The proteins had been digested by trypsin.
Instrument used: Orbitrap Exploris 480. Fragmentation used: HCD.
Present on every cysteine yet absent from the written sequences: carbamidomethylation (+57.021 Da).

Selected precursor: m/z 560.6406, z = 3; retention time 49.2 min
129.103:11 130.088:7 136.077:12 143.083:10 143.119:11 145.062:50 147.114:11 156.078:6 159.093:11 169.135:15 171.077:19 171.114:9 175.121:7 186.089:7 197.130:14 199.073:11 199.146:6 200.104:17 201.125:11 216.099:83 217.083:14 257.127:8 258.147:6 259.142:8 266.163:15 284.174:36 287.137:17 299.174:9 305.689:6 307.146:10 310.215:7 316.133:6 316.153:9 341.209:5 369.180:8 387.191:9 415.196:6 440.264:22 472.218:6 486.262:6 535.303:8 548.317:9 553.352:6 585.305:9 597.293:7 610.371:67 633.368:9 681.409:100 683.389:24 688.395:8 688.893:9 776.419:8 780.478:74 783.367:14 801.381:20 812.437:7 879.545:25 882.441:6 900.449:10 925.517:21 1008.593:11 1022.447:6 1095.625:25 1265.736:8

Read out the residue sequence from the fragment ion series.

Precursor m/z = 560.6406, charge = 3+, neutral mass = 1678.900 Da.

Starting from water plus a proton (19.018), the y series reads from the C-terminus:
y1 147.114: +128.096 = K
y2 284.174: +137.060 = H
y(n) 440.264: +156.090 = perhaps R, or G + V (order unknown)
y(n) 553.352: +113.088 = L/I
y(n) 610.371: +57.019 = G
y(n) 681.409: +71.038 = A
y(n) 780.478: +99.069 = V
y(n) 879.545: +99.067 = V
y(n) 1008.593: +129.048 = E
y(n) 1095.625: +87.032 = S
y(n) 1265.736: +170.111 = perhaps A + V, or G + L/I (order unknown)
From the final y ion to the whole peptide (MH+): 414.17 = residues not identified by this step

b-ion series, N-terminus onward, starting at 1.007 (a proton):
b2 145.062: +144.055 = perhaps G + S (order unknown)
b3 216.099: +71.037 = A
b4 287.137: +71.038 = A
b5 415.196: +128.059 = Q
b6 472.218: +57.022 = G
b7 585.305: +113.087 = L/I
b9 801.381: +216.076 = perhaps D + T, or E + S (order unknown)
b10 900.449: +99.068 = V

Sequence with mass gaps: (144.055 Da)AAQGLSEVVAGL(156.090 Da)HK. Each L may be isoleucine.

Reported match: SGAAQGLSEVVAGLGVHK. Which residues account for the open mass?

SG accounts for the 144.055 gap (calc. 144.053).
GV accounts for the 156.090 gap (calc. 156.090).
Peptide mass: 1678.900 Da (calculated).

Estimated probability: 99%
Peak assignments:
y1-H2O+ 129.103
y1-NH3+ 130.088
int AA 143.083
int GL-CO 143.119
b2+ 145.062
y1+ 147.114
int GL 171.114
int QG 186.089
int SE-H2O 199.073
int VV 199.146
int AQ 200.104
int LS 201.125
b3+ 216.099
int SE 217.083
int AQG 257.127
int GLS 258.147
a4+ 259.142
y2-H2O+ 266.163
y2+ 284.174
b4+ 287.137
int QGL 299.174
y6++ 305.689
int SEV 316.153
y7++ 341.209
int GLSE 387.191
b5+ 415.196
y4+ 440.264
b6+ 472.218
y11++ 548.317
y5+ 553.352
b7+ 585.305
y6+ 610.371
y13++ 633.368
y7+ 681.409
y14-H2O++ 688.395
y14-H2O++ isotope 688.893
y8+ 780.478
b9-H2O+ 783.367
b9+ 801.381
y9+ 879.545
b10-H2O+ 882.441
b10+ 900.449
y10+ 1008.593
y11+ 1095.625
y13+ 1265.736